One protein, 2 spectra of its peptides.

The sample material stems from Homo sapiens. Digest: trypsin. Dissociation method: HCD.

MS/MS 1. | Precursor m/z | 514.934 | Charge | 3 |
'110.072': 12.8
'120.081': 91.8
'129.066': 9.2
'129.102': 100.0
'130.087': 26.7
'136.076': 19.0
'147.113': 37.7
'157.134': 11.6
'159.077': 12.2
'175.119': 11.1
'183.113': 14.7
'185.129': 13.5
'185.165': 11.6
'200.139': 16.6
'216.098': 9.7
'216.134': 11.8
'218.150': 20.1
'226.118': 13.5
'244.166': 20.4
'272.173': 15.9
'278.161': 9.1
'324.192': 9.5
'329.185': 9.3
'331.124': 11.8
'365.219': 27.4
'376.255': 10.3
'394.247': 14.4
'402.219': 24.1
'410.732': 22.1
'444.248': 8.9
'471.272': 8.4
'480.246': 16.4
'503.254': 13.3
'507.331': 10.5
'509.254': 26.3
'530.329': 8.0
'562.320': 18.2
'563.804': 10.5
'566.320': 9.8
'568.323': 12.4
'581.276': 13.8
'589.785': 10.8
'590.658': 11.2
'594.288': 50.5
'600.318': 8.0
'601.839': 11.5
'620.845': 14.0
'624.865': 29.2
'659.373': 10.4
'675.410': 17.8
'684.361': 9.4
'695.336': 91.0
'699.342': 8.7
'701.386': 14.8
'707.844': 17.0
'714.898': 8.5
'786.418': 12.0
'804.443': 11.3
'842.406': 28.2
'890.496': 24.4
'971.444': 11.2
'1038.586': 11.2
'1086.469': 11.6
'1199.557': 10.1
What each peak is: immonium F = 120.081, y1-H2O = 129.102, y1-NH3 = 130.087, y1 = 147.113, y3^2 = 183.113, y2-H2O = 200.139, internal TN = 216.098, b2 = 216.134, y2 = 218.150, b5-NH3^2 = 278.161, internal TND = 331.124, y3 = 365.219, internal SKLD = 444.248, y4 = 480.246, precursor-NH3^3 = 509.254, b10-NH3^2 = 581.276, b10^2 = 589.785, y5 = 594.288, b6-NH3 = 684.361, y6 = 695.336, b6 = 701.386, y12^2 = 707.844, y7 = 842.406, y8 = 971.444, y9 = 1086.469, y10 = 1199.557
Ranked matches:
- KSKLDEFTNDFAK: 0.99

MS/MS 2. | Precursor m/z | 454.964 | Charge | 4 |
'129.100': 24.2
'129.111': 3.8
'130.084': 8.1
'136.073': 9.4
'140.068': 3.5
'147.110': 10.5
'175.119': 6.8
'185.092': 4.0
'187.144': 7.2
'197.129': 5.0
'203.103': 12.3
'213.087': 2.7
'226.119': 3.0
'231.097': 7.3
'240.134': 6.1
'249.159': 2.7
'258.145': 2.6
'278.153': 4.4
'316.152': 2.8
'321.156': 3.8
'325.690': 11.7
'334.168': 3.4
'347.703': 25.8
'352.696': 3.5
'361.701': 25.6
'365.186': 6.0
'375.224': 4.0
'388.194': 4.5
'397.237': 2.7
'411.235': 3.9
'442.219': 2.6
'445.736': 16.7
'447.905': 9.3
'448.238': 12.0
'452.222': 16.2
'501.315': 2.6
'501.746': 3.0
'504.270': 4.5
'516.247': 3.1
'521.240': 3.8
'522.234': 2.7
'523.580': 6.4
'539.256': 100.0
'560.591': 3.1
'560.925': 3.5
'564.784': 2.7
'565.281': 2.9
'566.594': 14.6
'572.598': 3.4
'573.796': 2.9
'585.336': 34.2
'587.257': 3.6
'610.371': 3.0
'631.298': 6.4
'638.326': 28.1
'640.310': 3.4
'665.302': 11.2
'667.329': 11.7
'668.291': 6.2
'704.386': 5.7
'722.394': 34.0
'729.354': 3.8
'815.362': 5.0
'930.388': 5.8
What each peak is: y1-NH3 = 130.084, y1 = 147.110, a2 = 203.103, b2-H2O = 213.087, b2 = 231.097, y2 = 278.153, y3 = 365.186, y4 = 452.222, b9^2 = 501.746, y5-H2O = 521.240, y5 = 539.256, y15^3 = 572.598, y10^2 = 587.257, y12^2 = 665.302, y6 = 668.291, y13^2 = 729.354, y7 = 815.362, y8 = 930.388
Ranked matches:
- TEEKGVDKDFESSSMK: 0.99

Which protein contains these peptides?
E3 ubiquitin-protein ligase RBBP6 (RBBP6, Q7Z6E9).